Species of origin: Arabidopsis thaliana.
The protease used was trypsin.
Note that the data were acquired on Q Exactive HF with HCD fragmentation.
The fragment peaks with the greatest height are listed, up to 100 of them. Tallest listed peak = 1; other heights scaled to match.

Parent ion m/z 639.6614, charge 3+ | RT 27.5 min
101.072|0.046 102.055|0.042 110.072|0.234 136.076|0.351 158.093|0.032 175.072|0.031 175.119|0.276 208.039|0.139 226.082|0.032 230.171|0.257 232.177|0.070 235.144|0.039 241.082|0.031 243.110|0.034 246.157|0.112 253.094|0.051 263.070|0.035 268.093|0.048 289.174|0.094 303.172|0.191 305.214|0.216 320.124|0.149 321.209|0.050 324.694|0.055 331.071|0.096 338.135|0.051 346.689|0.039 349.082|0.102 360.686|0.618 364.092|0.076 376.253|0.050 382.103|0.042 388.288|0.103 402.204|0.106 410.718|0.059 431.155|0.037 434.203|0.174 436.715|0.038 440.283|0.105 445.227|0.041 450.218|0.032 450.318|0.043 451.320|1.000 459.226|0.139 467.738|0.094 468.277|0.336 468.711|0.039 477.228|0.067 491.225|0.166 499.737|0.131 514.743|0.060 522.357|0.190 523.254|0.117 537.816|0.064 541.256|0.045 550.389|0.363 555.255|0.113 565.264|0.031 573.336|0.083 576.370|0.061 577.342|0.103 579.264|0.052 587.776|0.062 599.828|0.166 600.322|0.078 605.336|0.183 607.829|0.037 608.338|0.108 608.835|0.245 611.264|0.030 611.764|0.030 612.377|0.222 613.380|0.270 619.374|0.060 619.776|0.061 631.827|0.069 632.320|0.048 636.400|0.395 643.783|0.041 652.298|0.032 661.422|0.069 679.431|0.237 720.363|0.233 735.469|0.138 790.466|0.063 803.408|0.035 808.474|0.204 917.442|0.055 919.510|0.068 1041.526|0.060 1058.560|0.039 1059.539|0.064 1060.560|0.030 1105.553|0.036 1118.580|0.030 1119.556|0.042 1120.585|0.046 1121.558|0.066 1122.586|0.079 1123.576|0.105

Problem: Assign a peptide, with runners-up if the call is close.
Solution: [TMTpro]-YHDM[Oxidation]NQEEVK[TMTpro] (prob. 0.99)

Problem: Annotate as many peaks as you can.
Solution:
451.320  y1
360.686  b3(2+)
550.389  y2
136.076  imm. Y
468.277  b1
679.431  y3
110.072  imm. H
720.363  b3
305.214  intact tag
808.474  y4
303.172  b2(2+)
605.336  b2
434.203  b4(2+)
491.225  b5(2+)
555.255  b6(2+)
440.283  a1
577.342  a2
661.422  y3-H2O
919.510  y5-NH3
790.466  y4-H2O
619.776  b7(2+)
917.442  b5-CH4SO
253.094  internal-HD
101.072  imm. Q
102.055  imm. E
263.070  internal-DM[Oxidation]
243.110  internal-NQ
611.764  b7-NH3(2+) 13C
611.264  b7-NH3(2+)

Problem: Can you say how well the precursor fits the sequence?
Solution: +1.5 ppm, based on a calculated m/z of 639.6604.

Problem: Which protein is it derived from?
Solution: ABC transporter I family member 10 (ABCI10, Q8H1R4), residues 134 to 143 (other genes whose proteins hold it: 2).